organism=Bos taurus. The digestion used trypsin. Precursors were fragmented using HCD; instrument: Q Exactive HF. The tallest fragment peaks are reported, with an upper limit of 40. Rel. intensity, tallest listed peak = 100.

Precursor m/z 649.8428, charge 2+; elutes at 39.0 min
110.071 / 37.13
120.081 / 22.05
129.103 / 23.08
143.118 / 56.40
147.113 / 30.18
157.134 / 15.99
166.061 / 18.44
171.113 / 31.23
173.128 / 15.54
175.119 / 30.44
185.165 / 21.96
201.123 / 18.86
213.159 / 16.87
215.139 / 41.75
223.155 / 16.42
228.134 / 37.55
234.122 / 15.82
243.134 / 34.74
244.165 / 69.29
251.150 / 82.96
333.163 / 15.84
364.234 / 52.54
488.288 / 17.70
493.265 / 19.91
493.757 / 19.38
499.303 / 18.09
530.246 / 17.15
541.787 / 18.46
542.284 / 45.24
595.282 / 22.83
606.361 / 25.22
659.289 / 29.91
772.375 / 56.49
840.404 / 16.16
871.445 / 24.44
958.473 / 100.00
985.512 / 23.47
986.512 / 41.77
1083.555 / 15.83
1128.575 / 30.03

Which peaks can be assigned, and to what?
- 110.071: Imm-H
- 143.118: a2
- 171.113: b2
- 175.119: y1
- 228.134: b3
- 530.246: y4
- 659.289: y5
- 772.375: y6
- 871.445: y7
- 958.473: y8
- 1128.575: y10

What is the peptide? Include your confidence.
GIGISVLEMSHR, 90%
Further peaks fit a co-eluting peptide: LHIIEVGTPPTGNQPFPK, charge 3, m/z 649.02; its peaks: y1 147.113, y2 244.165, b2 251.150, b3 364.234, y4 488.288, b5 606.361, y9 985.512